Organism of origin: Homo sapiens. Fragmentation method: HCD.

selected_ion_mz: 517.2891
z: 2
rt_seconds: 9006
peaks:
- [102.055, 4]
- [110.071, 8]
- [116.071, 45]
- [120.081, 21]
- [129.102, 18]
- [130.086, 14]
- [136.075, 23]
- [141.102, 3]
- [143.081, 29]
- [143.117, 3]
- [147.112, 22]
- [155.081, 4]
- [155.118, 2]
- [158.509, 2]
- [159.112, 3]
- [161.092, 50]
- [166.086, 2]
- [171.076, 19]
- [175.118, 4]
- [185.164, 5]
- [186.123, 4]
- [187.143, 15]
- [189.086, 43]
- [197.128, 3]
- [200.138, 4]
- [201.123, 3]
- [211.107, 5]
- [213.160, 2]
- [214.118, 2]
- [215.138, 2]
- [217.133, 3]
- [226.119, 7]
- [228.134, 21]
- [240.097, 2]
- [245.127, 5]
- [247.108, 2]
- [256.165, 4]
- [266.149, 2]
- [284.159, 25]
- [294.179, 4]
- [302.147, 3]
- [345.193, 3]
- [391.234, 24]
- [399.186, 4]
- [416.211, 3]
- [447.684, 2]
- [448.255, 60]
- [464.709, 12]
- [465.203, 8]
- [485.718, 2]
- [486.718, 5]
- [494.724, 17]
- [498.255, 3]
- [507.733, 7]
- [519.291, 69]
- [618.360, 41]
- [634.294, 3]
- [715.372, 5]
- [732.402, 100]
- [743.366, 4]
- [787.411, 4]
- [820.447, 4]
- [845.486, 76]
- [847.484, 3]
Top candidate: STLNVAGPFK
ID confidence: 99%
Modifications: none
Molecular formula: C47H76N12O14
Theoretical neutral mass: 1032.5604 Da
Precursor mass error: +3.1 ppm
Share of listed intensity explained: 75%
Protein's organism: Homo sapiens
Neutral mass: 1032.564 Da
Order not fixed by the main ion series: S1-T2
Assignments:
imm(F) 120.08
y1-H2O 129.10
y1-NH3 130.09
y1 147.11
internal GP 155.08
a2 161.09
b2-H2O 171.08
internal NV-CO 186.12
internal TL-CO 187.14
b2 189.09
internal TL-H2O 197.13
internal LN-CO 200.14
internal NV 214.12
internal TL 215.14
internal PF-CO 217.13
internal AGP 226.12
internal LN 228.13
internal PF 245.13
b3-H2O 284.16
y2 294.18
internal GPF 302.15
y3 391.23
b4-NH3 399.19
b4 416.21
y4 448.26
b5-NH3 498.26
y5 519.29
y6 618.36
y7-NH3 715.37
y7 732.40
y8 845.49